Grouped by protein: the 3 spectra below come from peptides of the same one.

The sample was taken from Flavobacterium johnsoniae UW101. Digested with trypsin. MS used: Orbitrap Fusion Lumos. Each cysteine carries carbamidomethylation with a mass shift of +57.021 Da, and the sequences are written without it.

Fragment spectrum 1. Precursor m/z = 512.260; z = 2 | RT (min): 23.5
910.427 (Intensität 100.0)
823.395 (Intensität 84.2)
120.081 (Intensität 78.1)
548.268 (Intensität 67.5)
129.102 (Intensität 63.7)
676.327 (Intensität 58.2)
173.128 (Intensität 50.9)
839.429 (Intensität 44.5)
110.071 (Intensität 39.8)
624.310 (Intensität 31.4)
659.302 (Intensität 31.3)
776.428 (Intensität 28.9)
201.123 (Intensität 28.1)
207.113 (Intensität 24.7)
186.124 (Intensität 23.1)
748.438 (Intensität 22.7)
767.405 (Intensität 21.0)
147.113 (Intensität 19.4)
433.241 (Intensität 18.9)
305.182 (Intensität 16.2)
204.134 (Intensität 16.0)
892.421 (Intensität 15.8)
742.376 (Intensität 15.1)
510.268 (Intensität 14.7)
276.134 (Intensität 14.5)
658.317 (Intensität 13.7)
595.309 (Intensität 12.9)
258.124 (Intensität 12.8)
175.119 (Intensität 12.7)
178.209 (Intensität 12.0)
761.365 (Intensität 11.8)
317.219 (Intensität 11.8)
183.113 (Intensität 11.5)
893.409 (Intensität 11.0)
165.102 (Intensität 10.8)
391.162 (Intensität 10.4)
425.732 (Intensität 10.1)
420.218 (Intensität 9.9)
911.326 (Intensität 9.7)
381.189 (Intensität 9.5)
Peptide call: LSFQDQTGK [99%]
Fragment annotation:
imm(F): 120.081
y_1-H2O: 129.102
y_1: 147.113
a_2: 173.128
b_2-H2O: 183.113
y_2-H2O: 186.124
b_2: 201.123
y_2: 204.134
internal FQ: 276.134
y_3: 305.182
internal FQD: 391.162
y_4: 433.241
y_5: 548.268
y_6-H2O: 658.317
y_6-NH3: 659.302
y_6: 676.327
y_7: 823.395
y_8-H2O: 892.421
y_8: 910.427
Probably co-isolated: LRYETLHNYTAR, charge 3, m/z 512.94; its peaks: y_1 175.119, y_4 510.268, y_5 624.310, y_6 761.365, b_6 776.428

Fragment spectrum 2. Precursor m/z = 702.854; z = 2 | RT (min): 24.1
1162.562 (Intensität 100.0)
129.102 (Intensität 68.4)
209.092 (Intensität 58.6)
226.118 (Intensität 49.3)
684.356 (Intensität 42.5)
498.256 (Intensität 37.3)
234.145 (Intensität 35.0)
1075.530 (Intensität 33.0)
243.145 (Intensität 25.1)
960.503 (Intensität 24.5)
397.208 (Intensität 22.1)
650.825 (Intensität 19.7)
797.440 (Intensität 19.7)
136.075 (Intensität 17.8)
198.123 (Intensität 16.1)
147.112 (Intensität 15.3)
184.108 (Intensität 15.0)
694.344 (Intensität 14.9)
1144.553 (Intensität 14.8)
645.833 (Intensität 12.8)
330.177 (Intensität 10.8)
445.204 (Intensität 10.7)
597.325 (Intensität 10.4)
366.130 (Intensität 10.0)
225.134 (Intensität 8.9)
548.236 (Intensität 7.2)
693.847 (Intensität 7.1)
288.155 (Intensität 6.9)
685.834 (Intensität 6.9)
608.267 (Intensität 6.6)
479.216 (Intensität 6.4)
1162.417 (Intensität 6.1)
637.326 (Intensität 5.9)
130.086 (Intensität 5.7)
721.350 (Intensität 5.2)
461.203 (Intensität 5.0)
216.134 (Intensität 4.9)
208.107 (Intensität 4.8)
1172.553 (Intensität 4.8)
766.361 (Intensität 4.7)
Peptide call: NKSDYISVTYSK [99%]
Fragment annotation:
y_1-H2O: 129.102
y_1-NH3: 130.086
imm(Y): 136.075
y_1: 147.112
y_2-H2O: 216.134
b_2-H2O: 225.134
b_2-NH3: 226.118
y_2: 234.145
b_2: 243.145
internal SVT: 288.155
b_3: 330.177
internal SDY: 366.130
y_3: 397.208
b_4: 445.204
internal SDYI: 479.216
y_4: 498.256
y_5: 597.325
b_5: 608.267
y_11-NH3++: 637.326
y_11++: 645.833
y_6: 684.356
prec-H2O++: 693.847
prec-NH3++: 694.344
b_6: 721.350
y_7: 797.440
y_8: 960.503
y_9: 1075.530
y_10-H2O: 1144.553
y_10: 1162.562

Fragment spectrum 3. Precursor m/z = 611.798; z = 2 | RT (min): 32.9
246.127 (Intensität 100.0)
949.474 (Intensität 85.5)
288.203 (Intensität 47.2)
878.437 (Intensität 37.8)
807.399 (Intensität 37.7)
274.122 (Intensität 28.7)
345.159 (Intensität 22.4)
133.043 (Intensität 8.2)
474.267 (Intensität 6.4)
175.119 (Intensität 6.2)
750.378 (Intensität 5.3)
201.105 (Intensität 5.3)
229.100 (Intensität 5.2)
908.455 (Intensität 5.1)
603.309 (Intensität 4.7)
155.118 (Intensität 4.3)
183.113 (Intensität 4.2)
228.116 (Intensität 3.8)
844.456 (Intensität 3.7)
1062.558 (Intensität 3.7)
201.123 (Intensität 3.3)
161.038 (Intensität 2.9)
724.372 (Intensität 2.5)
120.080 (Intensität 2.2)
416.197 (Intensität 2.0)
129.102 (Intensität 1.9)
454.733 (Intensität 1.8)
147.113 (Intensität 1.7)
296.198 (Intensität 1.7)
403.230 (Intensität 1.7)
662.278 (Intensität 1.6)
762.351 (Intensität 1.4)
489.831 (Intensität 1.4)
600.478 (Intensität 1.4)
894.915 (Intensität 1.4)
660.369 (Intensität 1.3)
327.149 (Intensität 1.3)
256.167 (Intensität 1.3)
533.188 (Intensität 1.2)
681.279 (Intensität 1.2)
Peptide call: CIAAGFEADIR [99%]
Fragment annotation:
imm(F): 120.080
a_1: 133.043
y_1: 175.119
a_2: 246.127
internal IAA: 256.167
b_2: 274.122
y_2: 288.203
b_3-H2O: 327.149
b_3: 345.159
y_3: 403.230
b_4: 416.197
y_4: 474.267
y_5: 603.309
y_6: 750.378
y_7: 807.399
y_8: 878.437
y_9: 949.474
y_10: 1062.558

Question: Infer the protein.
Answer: Candidate pectin or pectate lyase Polysaccharide lyase family 1 (Fjoh_2566, A5FGT3).

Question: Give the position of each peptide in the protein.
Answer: LSFQDQTGK (106-114), NKSDYISVTYSK (193-204), CIAAGFEADIR (281-291).

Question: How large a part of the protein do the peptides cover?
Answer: 32 of 368 residues; coverage 9%.